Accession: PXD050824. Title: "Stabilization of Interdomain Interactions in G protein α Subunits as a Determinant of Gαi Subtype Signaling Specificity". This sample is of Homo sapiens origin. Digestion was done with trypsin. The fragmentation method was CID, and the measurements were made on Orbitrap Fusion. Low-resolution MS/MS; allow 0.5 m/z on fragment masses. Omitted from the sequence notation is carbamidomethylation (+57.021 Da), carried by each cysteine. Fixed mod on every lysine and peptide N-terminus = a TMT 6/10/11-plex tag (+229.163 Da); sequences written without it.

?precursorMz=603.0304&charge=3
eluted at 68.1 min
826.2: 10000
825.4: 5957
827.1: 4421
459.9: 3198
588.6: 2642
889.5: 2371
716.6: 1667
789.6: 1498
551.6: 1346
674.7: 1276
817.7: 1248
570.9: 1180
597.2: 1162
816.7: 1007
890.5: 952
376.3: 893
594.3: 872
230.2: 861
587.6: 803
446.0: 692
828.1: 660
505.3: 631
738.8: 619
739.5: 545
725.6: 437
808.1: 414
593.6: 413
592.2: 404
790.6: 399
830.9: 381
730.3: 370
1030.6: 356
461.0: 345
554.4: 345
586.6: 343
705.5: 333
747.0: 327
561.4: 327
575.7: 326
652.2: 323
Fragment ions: 376.3: y1+ +K; 505.3: y2+ +E; 705.5: y4+ +VT; 889.5: y6+ +PS; 674.7: y8++ +TK; 561.4: b3+ +TET; 459.9: b4++ +K; 652.2: b8++; 716.6: b9++ +E; 597.2: p-H2O+++; 890.5: y6+ 13C
Sequences that fit:
1) TETKPSVTEK	near certain, 99%
Formula: C71[13C]12H142N15[15N]3O25; Calculated mass: 1806.0707 Da; Intensity explained: 25%; Backbone bonds with an ion: 6 of 9; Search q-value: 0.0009; Source protein: Microtubule-associated protein 1B (MAP1B, P46821); Stretches of unproven order: T1-E2, P5-S6, V7-T8